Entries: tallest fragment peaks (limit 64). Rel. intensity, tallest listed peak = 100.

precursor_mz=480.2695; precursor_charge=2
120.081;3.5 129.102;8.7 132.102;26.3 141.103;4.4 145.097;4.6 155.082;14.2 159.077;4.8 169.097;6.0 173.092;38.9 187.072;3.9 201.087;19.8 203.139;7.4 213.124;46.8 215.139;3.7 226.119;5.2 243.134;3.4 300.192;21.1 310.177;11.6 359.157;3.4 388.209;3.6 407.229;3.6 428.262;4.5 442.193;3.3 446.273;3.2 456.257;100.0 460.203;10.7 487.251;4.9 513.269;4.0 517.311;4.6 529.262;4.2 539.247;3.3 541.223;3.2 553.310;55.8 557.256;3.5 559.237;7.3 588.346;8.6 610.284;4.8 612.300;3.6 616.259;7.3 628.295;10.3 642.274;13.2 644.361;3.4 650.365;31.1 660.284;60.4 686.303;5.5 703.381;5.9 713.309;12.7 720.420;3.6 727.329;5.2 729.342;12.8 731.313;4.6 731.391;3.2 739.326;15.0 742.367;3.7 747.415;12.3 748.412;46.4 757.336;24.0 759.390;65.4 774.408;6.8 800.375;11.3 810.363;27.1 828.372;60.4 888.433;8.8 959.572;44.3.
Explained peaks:
| m/z | ion |
|---|---|
| 213.124 | y2 |
| 310.177 | y3 |
| 407.229 | y4 |
| 703.381 | y7 |
| 456.257 | b4 |
| 553.310 | b5 |
| 650.365 | b6 |
| 747.415 | b7 |
| 428.262 | a4 |
Call: KQQAPPPPP
Estimated probability: 0.75
Other possibilities: KGGAPAAPPPP, 0.15; REAVPPPPP, 0.10
Likely co-fragmented peptide: AEDKDTPAL (2+), giving y1 132.102, b2 201.087, y2 203.139, y3 300.192, b5 559.237, y6 644.361, b6 660.284, b7 757.336, y7 759.390, b8 828.372, y8 888.433

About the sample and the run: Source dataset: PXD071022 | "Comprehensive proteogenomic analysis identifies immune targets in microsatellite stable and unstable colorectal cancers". The sample under study is from Homo sapiens. Sample conditions: material: primary tumor tissue (large intestine); clinical group: colorectal adenocarcinoma; extract: HLA class I peptides (W6/32 immunoprecipitation). The experiment did not involve protease digestion of the sample. MS instrument: Orbitrap Ascend.